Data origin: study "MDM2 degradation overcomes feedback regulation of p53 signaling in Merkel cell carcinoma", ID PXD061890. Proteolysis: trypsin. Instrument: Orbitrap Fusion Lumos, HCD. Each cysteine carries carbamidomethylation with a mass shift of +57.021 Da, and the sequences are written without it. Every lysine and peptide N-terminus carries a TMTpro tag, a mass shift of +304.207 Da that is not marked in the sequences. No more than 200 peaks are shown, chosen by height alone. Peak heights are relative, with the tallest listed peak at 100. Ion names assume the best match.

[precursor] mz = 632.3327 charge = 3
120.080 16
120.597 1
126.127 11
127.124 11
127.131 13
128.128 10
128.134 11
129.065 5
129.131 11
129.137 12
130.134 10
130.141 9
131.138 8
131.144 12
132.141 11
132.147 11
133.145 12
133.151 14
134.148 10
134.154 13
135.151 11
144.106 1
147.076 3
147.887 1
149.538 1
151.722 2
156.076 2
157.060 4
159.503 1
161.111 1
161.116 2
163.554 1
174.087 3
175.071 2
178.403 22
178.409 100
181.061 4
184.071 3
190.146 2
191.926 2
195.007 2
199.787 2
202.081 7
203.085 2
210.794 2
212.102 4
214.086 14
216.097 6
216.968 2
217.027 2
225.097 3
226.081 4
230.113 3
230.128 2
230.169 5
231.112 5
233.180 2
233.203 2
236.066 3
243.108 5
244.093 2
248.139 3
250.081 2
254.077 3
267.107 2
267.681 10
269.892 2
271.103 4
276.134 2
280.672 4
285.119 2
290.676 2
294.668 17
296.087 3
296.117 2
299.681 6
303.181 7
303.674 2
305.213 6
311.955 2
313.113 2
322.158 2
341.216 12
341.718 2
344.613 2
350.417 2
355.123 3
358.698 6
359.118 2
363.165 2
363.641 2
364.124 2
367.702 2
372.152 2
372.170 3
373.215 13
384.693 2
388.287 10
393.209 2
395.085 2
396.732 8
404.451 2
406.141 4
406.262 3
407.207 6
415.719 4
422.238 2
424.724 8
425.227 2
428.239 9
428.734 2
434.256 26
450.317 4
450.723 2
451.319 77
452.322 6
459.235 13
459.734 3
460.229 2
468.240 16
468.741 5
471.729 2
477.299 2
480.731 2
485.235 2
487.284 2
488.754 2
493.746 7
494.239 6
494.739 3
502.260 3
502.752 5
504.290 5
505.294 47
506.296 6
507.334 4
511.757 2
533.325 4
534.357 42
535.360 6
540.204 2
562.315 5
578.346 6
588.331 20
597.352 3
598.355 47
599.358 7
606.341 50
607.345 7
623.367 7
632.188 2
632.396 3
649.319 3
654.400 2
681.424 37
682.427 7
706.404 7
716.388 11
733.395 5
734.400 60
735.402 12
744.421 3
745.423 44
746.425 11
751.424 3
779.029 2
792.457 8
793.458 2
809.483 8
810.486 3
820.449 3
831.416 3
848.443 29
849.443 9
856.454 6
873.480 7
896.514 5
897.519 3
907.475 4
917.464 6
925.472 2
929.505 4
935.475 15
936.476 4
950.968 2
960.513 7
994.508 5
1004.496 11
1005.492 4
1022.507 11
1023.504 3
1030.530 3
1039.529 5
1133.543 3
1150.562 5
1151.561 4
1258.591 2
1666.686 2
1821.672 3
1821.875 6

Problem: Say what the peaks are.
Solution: 451.319 y1, 598.355 y2, 299.681 y2^2, 745.423 y3, 373.215 y3^2, 873.480 y4, 960.513 y5, 434.256 b1, 505.294 b2, 606.341 b3, 734.400 b4, 848.443 b5, 935.475 b6, 1022.507 b7, 1150.562 b8, 534.357 y2-CH4SO, 267.681 y2-CH4SO^2, 681.424 y3-CH4SO, 341.216 y3-CH4SO^2, 809.483 y4-CH4SO, 856.454 y4-NH3, 428.734 y4-NH3^2, 896.514 y5-CH4SO, 487.284 b2-H2O, 588.331 b3-H2O, 716.388 b4-H2O, 831.416 b5-NH3, 917.464 b6-H2O, 1004.496 b7-H2O, 1133.543 b8-NH3, 406.262 a1, 477.299 a2, 578.346 a3, 706.404 a4, 820.449 a5, 907.475 a6, 994.508 a7, 147.076 SS-CO internal, 157.060 SS-H2O internal, 174.087 NS-CO internal, 175.071 SS internal, 184.071 NS-H2O internal, 202.081 NS internal, 212.102 TQ-H2O internal, 216.097 SQ internal, 230.113 TQ internal, 243.108 QN internal, 248.139 QF-CO internal, 276.134 QF internal, 363.165 SQF internal, 120.080 imm F, 305.213 whole tag, 126.127 tag reporter, 127.124 tag reporter, 127.131 tag reporter, 128.128 tag reporter, 128.134 tag reporter, 129.131 tag reporter, 129.137 tag reporter, 130.134 tag reporter, 130.141 tag reporter, 131.138 tag reporter, 131.144 tag reporter, 132.141 tag reporter, 132.147 tag reporter, 133.145 tag reporter, 133.151 tag reporter, 134.148 tag reporter, 134.154 tag reporter, 135.151 tag reporter, 203.085 NS internal+i, 341.718 y3-CH4SO^2+i, 452.322 y1+i, 506.296 b2+i, 535.360 y2-CH4SO+i, 599.358 y2+i, 607.345 b3+i, 682.427 y3-CH4SO+i, 735.402 b4+i, 746.425 y3+i, 810.486 y4-CH4SO+i, 849.443 b5+i, 897.519 y5-CH4SO+i, 936.476 b6+i, 1005.492 b7-H2O+i, 1023.504 b7+i, 1151.561 b8+i

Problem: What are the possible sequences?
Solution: EATQNSSQFM(+15.99)K (99%)

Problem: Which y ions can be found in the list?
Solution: y1, y2, y3, y4 and y5.